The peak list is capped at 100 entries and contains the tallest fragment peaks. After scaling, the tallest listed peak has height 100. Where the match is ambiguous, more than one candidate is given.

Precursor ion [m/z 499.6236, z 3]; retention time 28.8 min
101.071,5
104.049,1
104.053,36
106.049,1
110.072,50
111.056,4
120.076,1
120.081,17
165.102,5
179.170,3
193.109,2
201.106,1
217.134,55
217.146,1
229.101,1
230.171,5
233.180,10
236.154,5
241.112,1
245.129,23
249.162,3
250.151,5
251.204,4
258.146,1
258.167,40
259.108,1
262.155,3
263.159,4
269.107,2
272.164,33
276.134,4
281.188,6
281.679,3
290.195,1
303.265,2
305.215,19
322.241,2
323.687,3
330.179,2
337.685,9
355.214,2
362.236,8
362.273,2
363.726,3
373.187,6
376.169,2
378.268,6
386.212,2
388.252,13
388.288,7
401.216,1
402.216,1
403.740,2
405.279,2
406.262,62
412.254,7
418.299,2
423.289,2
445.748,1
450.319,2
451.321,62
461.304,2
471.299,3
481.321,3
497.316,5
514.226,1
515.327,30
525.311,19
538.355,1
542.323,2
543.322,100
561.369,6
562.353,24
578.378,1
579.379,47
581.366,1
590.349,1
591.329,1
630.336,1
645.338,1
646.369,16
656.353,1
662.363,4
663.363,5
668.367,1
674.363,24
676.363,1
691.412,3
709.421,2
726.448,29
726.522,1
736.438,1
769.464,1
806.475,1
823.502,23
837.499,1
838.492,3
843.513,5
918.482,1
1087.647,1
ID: (tmtpro)-THMPFQK(tmtpro) (confidence 0.99)
Modifications: a TMTpro tag on the N-terminus and a TMTpro tag on K7
Elemental formula: C56[13C]14H111N13[15N]4O16S
Theoretical neutral mass: 1495.8467 Da
Precursor mass error: +1.5 ppm
Share of listed intensity explained: 78%
Backbone bonds with an ion: 6 of 6
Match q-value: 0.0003
Neutral mass: 1495.849 Da
Annotation: 543.32 (b2), 451.32 (y1), 406.26 (b1), 217.13 (PF-CO internal), 110.07 (H immonium), 579.38 (y2), 104.05 (M immonium), 272.16 (b2²⁺), 515.33 (a2), 726.45 (y3), 674.36 (b3), 562.35 (y2-NH3), 823.50 (y4), 245.13 (PF internal), 525.31 (b2-H2O), 305.22 (intact tag), 120.08 (F immonium), 646.37 (a3), 337.69 (b3²⁺), 412.25 (y4²⁺), 373.19 (PFQ internal), 561.37 (y2-H2O), 378.27 (a1), 101.07 (Q immonium), 276.13 (FQ internal), 263.16 (b2-H2O²⁺), 281.68 (y2-NH3²⁺), 363.73 (y3²⁺), 376.17 (MPF internal), 355.21 (y3-NH3²⁺), 386.21 (b4²⁺), 709.42 (y3-NH3), 403.74 (y4-NH3²⁺), 269.11 (HM internal), 229.10 (MP internal), 201.11 (MP-CO internal), 290.20 (y2²⁺), 806.48 (y4-NH3), 656.35 (b3-H2O), 918.48 (b5), 241.11 (HM-CO internal)

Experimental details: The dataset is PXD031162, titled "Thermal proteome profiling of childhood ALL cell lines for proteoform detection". organism=Homo sapiens. Sample details: material: cells; health: childhood B cell precursor acute lymphoblastic leukemia; extract: soluble protein after heat treatment; fraction: 57. Digestion: trypsin. Recorded with HCD fragmentation (instrument: Q Exactive HF).